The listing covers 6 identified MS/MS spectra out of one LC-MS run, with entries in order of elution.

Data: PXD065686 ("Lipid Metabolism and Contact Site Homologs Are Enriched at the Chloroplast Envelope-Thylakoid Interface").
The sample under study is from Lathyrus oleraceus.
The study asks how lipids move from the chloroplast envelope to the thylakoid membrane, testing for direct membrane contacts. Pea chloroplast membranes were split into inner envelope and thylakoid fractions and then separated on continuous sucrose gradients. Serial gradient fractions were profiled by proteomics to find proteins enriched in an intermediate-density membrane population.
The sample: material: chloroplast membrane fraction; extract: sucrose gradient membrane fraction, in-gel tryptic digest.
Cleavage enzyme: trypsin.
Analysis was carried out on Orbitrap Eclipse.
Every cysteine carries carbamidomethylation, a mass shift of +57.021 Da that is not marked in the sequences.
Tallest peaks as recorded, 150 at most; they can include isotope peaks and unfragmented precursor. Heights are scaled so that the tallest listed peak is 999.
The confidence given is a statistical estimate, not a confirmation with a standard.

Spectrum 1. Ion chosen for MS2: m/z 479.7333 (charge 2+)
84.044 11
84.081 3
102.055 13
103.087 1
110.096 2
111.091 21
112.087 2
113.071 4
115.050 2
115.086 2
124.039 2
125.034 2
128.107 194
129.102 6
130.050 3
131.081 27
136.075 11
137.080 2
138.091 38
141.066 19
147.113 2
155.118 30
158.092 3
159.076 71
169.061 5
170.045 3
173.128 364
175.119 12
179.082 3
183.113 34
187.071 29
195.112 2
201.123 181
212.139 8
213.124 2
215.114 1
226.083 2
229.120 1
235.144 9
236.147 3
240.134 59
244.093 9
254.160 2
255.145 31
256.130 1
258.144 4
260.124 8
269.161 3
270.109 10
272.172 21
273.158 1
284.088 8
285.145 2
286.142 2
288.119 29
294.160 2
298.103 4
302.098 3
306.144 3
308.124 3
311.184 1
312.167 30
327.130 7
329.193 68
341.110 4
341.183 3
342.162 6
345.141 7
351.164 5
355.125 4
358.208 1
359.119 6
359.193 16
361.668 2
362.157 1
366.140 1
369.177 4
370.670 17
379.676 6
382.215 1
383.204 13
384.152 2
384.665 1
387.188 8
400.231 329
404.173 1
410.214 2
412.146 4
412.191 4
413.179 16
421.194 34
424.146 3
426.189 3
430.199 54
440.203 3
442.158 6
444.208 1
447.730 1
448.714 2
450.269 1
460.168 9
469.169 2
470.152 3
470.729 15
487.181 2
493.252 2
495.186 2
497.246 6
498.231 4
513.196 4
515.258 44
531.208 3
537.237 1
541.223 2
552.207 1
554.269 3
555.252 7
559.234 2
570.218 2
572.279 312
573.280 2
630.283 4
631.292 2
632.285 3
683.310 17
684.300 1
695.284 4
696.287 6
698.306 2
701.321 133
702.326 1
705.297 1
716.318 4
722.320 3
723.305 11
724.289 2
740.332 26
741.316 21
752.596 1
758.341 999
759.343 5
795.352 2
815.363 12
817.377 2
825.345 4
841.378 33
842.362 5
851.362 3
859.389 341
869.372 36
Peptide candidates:
1. VTGEGDAGPR, 0.99
Assigned peaks: imm E-H2O at 84.04 | imm E at 102.06 | imm R-NH3 at 112.09 | internal TG-CO at 131.08 | internal TG-H2O at 141.07 | y1-NH3 at 158.09 | internal TG at 159.08 | internal GE-H2O at 169.06 | a2 at 173.13 | y1 at 175.12 | b2-H2O at 183.11 | internal GE at 187.07 | b2 at 201.12 | internal GEG-H2O at 226.08 | b3-H2O at 240.13 | internal GEG at 244.09 | y2-H2O at 254.16 | y2-NH3 at 255.15 | b3 at 258.14 | internal TGE-H2O at 270.11 | y2 at 272.17 | internal EGD-H2O at 284.09 | internal TGE at 288.12 | internal EGD at 302.10 | y3-H2O at 311.18 | y3-NH3 at 312.17 | y3 at 329.19 | y7-H2O++ at 342.16 | internal TGEG at 345.14 | y7++ at 351.16 | internal GEGD at 359.12 | a4 at 359.19 | b4-H2O at 369.18 | y8-H2O++ at 370.67 | y8++ at 379.68 | y4-NH3 at 383.20 | b4 at 387.19 | y4 at 400.23 | y9-H2O++ at 421.19 | y9++ at 430.20 | b5 at 444.21 | parent-H2O++ at 470.73 | y5-H2O at 497.25 | y5-NH3 at 498.23 | y5 at 515.26 | b6-H2O at 541.22 | y6-H2O at 554.27 | y6-NH3 at 555.25 | b6 at 559.23 | y6 at 572.28 | y6 13C at 573.28 | y7-H2O at 683.31 | y7-NH3 at 684.30 | y7 at 701.32 | y7 13C at 702.33 | y8-H2O at 740.33 | y8-NH3 at 741.32 | y8 at 758.34 | y8 13C at 759.34 | y9-H2O at 841.38 | y9-NH3 at 842.36 | y9 at 859.39

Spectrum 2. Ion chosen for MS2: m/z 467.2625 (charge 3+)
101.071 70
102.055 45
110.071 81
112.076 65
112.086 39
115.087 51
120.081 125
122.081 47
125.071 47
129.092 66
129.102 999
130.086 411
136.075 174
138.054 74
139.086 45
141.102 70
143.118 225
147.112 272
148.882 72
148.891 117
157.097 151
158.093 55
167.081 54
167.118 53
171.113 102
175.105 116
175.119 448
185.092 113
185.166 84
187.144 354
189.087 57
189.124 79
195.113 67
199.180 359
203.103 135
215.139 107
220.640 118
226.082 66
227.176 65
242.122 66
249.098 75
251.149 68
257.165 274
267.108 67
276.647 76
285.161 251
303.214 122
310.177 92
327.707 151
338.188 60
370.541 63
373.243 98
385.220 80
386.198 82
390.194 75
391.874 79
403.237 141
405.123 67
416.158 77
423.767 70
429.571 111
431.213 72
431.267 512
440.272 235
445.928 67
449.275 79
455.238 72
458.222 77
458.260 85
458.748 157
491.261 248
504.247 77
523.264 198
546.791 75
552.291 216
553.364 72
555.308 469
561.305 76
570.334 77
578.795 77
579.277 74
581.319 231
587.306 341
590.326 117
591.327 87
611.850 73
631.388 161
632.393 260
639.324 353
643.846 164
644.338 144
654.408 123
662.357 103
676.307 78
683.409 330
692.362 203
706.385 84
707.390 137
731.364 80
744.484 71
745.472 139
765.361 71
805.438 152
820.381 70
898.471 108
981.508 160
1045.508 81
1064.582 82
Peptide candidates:
1. LLKM[+15.9949]EDTLHKR, 0.99
Assigned peaks: imm E at 102.06 | imm H at 110.07 | imm R-NH3 at 112.09 | y1-NH3 at 158.09 | y1 at 175.12 | a2 at 199.18 | y3++ at 220.64 | b2 at 227.18 | y2 at 303.21 | y5++ at 327.71 | y6++ at 385.22 | y9+++ at 391.87 | y10+++ at 429.57 | y3 at 440.27 | parent-CH4SO+++ at 445.93 | y8-CH4SO++ at 491.26 | y8++ at 523.26 | y4 at 553.36 | y9-CH4SO++ at 555.31 | y9-NH3++ at 578.80 | y9++ at 587.31 | y10-CH4SO++ at 611.85 | y10++ at 643.85 | y5 at 654.41 | y7 at 898.47 | y8-CH4SO at 981.51 | y8 at 1045.51

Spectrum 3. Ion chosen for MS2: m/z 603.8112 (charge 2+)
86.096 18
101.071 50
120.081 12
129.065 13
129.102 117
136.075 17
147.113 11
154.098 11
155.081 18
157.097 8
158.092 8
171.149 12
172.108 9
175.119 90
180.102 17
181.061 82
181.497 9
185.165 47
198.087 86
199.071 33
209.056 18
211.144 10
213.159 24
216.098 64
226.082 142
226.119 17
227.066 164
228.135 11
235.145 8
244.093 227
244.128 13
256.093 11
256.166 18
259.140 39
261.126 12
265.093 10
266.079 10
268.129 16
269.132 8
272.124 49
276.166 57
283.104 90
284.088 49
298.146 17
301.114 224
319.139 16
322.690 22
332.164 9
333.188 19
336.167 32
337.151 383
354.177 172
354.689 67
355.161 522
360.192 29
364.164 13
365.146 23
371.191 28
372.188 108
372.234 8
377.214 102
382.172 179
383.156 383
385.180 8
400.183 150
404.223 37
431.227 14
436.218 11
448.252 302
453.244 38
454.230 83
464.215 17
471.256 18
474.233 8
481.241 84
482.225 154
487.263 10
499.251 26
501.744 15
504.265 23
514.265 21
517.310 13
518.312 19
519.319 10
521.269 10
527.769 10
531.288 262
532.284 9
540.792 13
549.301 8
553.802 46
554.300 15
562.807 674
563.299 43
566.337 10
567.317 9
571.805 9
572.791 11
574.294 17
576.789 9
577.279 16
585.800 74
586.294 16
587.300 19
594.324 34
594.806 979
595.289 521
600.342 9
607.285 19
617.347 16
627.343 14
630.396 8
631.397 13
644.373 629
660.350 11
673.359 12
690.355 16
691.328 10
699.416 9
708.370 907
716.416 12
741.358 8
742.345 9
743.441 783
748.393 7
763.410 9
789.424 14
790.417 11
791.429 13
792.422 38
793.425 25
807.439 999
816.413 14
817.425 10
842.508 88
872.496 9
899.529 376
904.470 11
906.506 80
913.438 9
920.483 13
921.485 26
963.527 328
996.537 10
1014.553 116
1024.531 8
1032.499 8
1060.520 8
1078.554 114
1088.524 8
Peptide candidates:
1. QDGVVLM[+15.9949]ATTR, 0.99
Assigned peaks: imm L/I at 86.10 | a1 at 101.07 | internal GV-CO at 129.10 | internal GV at 157.10 | y1-NH3 at 158.09 | y1 at 175.12 | internal VL-CO at 185.17 | internal VL at 213.16 | a2 at 216.10 | b2-H2O at 226.08 | b2-NH3 at 227.07 | b2 at 244.09 | internal GVV at 256.17 | y2-NH3 at 259.14 | internal LM[+15.9949] at 261.13 | internal DGV at 272.12 | y2 at 276.17 | b3-H2O at 283.10 | b3-NH3 at 284.09 | y5++ at 298.15 | b3 at 301.11 | y6-CH4SO++ at 322.69 | internal LM[+15.9949]A at 332.16 | y6++ at 354.69 | y3-NH3 at 360.19 | internal DGVV at 371.19 | a4 at 372.19 | y3 at 377.21 | b4-H2O at 382.17 | b4-NH3 at 383.16 | b4 at 400.18 | y7++ at 404.22 | y4-NH3 at 431.23 | y4 at 448.25 | a5 at 471.26 | b5-H2O at 481.24 | b5-NH3 at 482.23 | b5 at 499.25 | y5-CH4SO at 531.29 | y5-H2O at 577.28 | b6-H2O at 594.32 | parent-H2O++ at 594.81 | y5 at 595.29 | y6-CH4SO at 644.37 | y6-H2O at 690.36 | y6 at 708.37 | b7-H2O at 741.36 | b7-NH3 at 742.35 | y7-CH4SO at 743.44 | y7-H2O at 789.42 | y7-NH3 at 790.42 | y7 at 807.44 | y8-CH4SO at 842.51 | y9-CH4SO at 899.53 | y8 at 906.51 | b9-H2O at 913.44 | y9 at 963.53 | y10-CH4SO at 1014.55 | b10 at 1032.50 | y10 at 1078.55

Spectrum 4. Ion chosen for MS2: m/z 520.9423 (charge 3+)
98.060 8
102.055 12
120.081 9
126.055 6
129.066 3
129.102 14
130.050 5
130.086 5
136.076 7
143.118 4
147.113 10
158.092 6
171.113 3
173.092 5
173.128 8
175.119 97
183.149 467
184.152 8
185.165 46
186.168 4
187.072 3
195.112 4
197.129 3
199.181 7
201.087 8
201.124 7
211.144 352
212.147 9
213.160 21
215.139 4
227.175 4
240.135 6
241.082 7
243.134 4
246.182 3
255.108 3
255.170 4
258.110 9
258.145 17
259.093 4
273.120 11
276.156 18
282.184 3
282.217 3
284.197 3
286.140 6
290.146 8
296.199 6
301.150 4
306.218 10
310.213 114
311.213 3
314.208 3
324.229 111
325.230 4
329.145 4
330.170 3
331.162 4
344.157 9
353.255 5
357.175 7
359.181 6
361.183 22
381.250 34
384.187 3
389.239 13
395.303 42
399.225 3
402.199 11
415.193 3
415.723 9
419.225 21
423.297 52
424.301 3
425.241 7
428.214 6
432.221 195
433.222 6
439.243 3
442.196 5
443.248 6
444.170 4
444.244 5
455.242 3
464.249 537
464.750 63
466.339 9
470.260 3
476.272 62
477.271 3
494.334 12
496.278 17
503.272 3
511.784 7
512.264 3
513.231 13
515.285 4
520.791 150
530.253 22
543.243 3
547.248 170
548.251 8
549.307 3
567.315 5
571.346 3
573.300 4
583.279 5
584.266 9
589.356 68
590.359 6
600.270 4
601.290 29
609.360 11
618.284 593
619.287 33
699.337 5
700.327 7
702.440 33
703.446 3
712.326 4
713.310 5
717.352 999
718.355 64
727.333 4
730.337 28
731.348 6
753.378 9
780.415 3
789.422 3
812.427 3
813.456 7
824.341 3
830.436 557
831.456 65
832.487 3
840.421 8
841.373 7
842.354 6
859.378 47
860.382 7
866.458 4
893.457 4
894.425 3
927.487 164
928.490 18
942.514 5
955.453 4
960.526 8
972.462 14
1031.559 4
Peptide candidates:
1. KSDAQAEEIISIEK, 0.90
Assigned peaks: imm E at 102.06 | y1-H2O at 129.10 | y1-NH3 at 130.09 | y1 at 147.11 | y2-H2O at 258.15 | y2 at 276.16 | b6++ at 301.15 | b3 at 331.16 | b4-H2O at 384.19 | y3 at 389.24 | b4 at 402.20 | y4 at 476.27 | y4 13C at 477.27 | b5-NH3 at 513.23 | b5 at 530.25 | y5-H2O at 571.35 | a6 at 573.30 | b6-H2O at 583.28 | b6-NH3 at 584.27 | y5 at 589.36 | y5 13C at 590.36 | b6 at 601.29 | b13-NH3++ at 699.34 | y6 at 702.44 | y6 13C at 703.45 | b7-H2O at 712.33 | b7-NH3 at 713.31 | b7 at 730.34 | b8-H2O at 841.37 | b8-NH3 at 842.35 | b8 at 859.38 | b8 13C at 860.38 | y8-H2O at 942.51 | y8 at 960.53 | b9 at 972.46 | y9 at 1031.56
Probable co-eluting peptide: LPIVADAADR/2 at m/z 520.79, with y1 at 175.12 | b2 at 211.14 | y2 at 290.15 | b3 at 324.23 | y3 at 361.18 | b4 at 423.30 | y4 at 432.22 | b5 at 494.33 | y5 at 547.25 | b6 at 609.36 | y6 at 618.28 | y7 at 717.35 | y8 at 830.44 | b9 at 866.46 | y9 at 927.49

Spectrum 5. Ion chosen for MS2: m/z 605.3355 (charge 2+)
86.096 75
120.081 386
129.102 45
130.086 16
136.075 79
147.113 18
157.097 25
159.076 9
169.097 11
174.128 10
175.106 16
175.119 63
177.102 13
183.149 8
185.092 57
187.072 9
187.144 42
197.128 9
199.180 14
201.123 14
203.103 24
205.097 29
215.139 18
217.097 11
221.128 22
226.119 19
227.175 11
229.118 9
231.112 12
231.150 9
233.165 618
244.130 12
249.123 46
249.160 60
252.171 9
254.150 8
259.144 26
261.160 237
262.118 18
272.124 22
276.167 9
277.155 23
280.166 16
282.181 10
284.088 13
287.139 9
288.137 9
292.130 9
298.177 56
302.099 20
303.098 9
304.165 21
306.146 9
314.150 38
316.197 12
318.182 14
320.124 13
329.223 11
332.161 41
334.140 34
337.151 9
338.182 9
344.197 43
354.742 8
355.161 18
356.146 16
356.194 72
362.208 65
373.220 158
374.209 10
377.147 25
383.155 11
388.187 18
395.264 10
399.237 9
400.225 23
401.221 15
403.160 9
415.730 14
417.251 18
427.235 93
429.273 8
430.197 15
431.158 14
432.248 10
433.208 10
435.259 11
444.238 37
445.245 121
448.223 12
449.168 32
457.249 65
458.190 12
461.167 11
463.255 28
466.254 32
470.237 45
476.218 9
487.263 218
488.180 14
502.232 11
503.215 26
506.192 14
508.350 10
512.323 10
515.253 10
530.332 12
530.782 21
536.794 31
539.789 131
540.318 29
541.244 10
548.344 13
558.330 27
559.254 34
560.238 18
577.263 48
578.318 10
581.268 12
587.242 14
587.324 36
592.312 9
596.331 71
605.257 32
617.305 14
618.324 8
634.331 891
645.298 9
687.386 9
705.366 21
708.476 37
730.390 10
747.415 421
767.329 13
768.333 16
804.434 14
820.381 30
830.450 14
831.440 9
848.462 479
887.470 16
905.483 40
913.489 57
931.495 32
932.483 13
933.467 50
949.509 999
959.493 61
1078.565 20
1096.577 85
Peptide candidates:
1. LFTTIFNPTR, 0.99
Assigned peaks: imm L/I at 86.10 | imm F at 120.08 | internal TT-CO at 175.11 | y1 at 175.12 | internal TT-H2O at 185.09 | internal TI-CO at 187.14 | internal TI-H2O at 197.13 | internal TT at 203.10 | internal TI at 215.14 | internal FT-CO at 221.13 | internal FT-H2O at 231.11 | a2 at 233.17 | internal FT at 249.12 | y2-NH3 at 259.14 | b2 at 261.16 | internal FN at 262.12 | y2 at 276.17 | b3-H2O at 344.20 | y3-NH3 at 356.19 | b3 at 362.21 | y3 at 373.22 | y6++ at 374.21 | y7-H2O++ at 415.73 | a4 at 435.26 | b4-H2O at 445.25 | b4 at 463.26 | y8-H2O++ at 466.25 | y4-NH3 at 470.24 | y4 at 487.26 | y9-H2O++ at 539.79 | b5-H2O at 558.33 | parent-H2O++ at 596.33 | y5-NH3 at 617.31 | y5 at 634.33 | y6-NH3 at 730.39 | y6 at 747.42 | y7-H2O at 830.45 | y7-NH3 at 831.44 | y7 at 848.46 | y8-H2O at 931.50 | y8-NH3 at 932.48 | y8 at 949.51 | y9-H2O at 1078.57 | y9 at 1096.58

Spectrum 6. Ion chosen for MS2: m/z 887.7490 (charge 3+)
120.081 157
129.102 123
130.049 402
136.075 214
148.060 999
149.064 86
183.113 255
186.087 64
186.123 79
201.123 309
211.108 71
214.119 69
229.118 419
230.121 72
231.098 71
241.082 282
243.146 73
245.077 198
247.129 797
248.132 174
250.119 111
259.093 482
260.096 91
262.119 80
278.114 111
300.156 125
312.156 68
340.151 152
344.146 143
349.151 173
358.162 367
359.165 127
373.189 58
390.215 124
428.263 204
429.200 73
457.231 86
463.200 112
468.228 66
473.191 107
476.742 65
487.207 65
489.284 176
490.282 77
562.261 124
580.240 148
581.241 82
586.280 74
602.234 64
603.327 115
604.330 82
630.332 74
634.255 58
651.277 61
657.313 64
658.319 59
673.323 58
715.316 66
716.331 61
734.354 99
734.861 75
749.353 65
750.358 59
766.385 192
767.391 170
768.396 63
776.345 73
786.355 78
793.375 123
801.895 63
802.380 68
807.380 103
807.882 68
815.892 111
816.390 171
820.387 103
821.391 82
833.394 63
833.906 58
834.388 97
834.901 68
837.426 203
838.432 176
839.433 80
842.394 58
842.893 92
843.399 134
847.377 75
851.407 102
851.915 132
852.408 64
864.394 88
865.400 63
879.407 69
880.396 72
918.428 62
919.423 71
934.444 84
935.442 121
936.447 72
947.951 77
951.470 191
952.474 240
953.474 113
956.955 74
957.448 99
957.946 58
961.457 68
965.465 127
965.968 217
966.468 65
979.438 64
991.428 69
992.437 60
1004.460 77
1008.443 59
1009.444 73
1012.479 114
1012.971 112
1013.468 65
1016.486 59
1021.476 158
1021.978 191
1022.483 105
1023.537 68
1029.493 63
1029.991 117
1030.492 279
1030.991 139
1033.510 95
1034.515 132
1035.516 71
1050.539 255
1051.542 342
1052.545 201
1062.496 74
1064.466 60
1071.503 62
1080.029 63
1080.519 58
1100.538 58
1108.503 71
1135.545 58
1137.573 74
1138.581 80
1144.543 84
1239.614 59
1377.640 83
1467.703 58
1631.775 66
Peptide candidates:
1. FNKVNYANVSTNNYALDEVEEVE, 0.99
Assigned peaks: imm F at 120.08 | y1-H2O at 130.05 | imm Y at 136.08 | y1 at 148.06 | y1 13C at 149.06 | y2-H2O at 229.12 | y2-H2O 13C at 230.12 | y2 at 247.13 | y2 13C at 248.13 | b2 at 262.12 | internal ALD at 300.16 | internal DEV at 344.15 | internal NYA at 349.15 | y3-H2O at 358.16 | y3-H2O 13C at 359.17 | b3-NH3 at 373.19 | b3 at 390.22 | internal ALDE at 429.20 | internal LDEV at 457.23 | internal DEVE at 473.19 | y4-H2O at 487.21 | b4 at 489.28 | b5 at 603.33 | b5 13C at 604.33 | y6-H2O at 715.32 | b6 at 766.39 | b6 13C at 767.39 | b6 13C2 at 768.40 | b7 at 837.43 | b7 13C at 838.43 | b7 13C2 at 839.43 | b15-NH3++ at 842.39 | b15-NH3++ 13C at 842.89 | b15-NH3++ 13C2 at 843.40 | b8-NH3 at 934.44 | b8 at 951.47 | b18++ at 1029.49 | b18++ 13C at 1029.99 | b18++ 13C2 at 1030.49 | b18++ 13C3 at 1030.99 | b9-NH3 at 1033.51 | b9 at 1050.54 | b10 at 1137.57 | b10 13C at 1138.58